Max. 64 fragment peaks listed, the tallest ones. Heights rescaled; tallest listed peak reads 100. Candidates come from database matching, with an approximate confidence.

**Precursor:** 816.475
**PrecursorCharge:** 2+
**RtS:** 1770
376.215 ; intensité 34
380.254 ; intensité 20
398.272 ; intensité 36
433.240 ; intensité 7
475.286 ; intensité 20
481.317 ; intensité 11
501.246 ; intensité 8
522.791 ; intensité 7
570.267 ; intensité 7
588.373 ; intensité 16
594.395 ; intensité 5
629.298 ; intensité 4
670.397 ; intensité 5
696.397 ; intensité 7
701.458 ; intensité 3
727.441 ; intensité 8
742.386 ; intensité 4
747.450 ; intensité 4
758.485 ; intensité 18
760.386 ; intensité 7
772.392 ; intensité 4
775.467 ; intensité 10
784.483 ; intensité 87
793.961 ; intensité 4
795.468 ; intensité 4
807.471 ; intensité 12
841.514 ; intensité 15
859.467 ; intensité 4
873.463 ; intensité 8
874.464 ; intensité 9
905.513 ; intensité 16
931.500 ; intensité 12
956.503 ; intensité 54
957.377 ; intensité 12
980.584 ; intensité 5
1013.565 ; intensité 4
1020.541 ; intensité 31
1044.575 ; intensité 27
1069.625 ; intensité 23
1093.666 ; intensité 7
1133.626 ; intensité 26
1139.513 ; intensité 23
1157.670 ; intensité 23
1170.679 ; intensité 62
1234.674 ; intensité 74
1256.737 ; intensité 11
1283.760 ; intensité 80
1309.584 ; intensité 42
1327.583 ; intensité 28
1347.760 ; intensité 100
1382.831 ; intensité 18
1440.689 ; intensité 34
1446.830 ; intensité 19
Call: K[Carbamidomethyl]VITLDM[Oxidation]GLLVAGTK 50%; [Carbamidomethyl]-KVITLDM[Oxidation]GLLVAGTK 35%
Localization is not certain.
Protein: Chaperone protein ClpC1, chloroplastic (CLPC1, Q9FI56) | Protein positions: 332-346 | Organism: Arabidopsis thaliana
Fragment ions (best match): y4 at 376.215; b3 at 398.272; y5 at 475.286; b4-H2O at 481.317; b9²⁺ at 522.791; y6 at 588.373; b5-H2O at 594.395; y7 at 701.458; b6 at 727.441; y8 at 758.485; prec-H2O²⁺ at 807.471; y9-CH4SO at 841.514; b7 at 874.464; y9 at 905.513; b8 at 931.500; b9-CH4SO at 980.584; y10 at 1020.541; b9 at 1044.575; y11-CH4SO at 1069.625; b10-CH4SO at 1093.666; y11 at 1133.626; b10 at 1157.670; y12-CH4SO at 1170.679; y12 at 1234.674; b11 at 1256.737; y13-CH4SO at 1283.760; y13 at 1347.760; y14-CH4SO at 1382.831; y14 at 1446.830

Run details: Organism(s): Arabidopsis thaliana. Strep-Tactin XT affinity purification, SDS-PAGE, 6 gel slices per lane, in-gel trypsin digestion, nanoLC C18 100 min gradient, Q Exactive data-dependent MS/MS. Sample conditions: material: rosette leaf, StrepTactin affinity eluate. Protease: trypsin. Instrument used: Q Exactive.